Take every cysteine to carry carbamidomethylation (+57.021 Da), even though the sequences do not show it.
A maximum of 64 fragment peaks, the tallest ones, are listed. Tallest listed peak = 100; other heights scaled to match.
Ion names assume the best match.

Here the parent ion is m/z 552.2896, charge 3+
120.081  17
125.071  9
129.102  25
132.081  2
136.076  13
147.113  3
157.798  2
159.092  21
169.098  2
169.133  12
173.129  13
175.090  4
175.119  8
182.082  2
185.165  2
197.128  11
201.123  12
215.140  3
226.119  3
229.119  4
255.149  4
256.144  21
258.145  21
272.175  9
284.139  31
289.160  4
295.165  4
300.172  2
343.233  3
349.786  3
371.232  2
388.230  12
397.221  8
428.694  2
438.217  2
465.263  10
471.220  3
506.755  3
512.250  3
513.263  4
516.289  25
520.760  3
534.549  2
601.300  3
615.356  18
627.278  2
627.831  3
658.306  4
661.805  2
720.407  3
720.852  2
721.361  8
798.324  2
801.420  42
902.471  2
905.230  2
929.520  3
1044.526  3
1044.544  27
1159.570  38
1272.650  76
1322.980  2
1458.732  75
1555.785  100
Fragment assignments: [(175.119, "y1"), (289.160, "y2"), (388.230, "y3"), (516.289, "y4"), (615.356, "y5"), (801.420, "y7"), (929.520, "y8"), (465.263, "y8^2"), (1044.544, "y9"), (1159.570, "y10"), (1272.650, "y11"), (1458.732, "y12"), (1555.785, "y13"), (197.128, "b2"), (520.760, "b9^2"), (627.831, "y11-H2O^2"), (721.361, "y12-NH3^2"), (169.133, "a2"), (201.123, "LD-CO internal"), (229.119, "LD internal"), (256.144, "PW-CO internal"), (272.175, "WL-CO internal"), (284.139, "PW internal"), (300.172, "WL internal"), (397.221, "PWL internal"), (512.250, "PWLD internal"), (627.278, "PWLDD internal"), (159.092, "Imm-W")]
Candidates, best first:
1. VPWLDDKGEVQVNR	0.99
Calculated mass: 1653.8475 Da; Error: -0.3 ppm; Backbone bonds with an ion: 12 of 13; Measured neutral mass: 1653.847 Da

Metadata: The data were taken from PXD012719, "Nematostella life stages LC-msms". The sample was obtained from Nematostella vectensis. Enzyme: trypsin. What were the spectra measured on? Q Exactive. Multiply charged fragments may be listed at their singly charged m/z, since the data were charge-deconvoluted.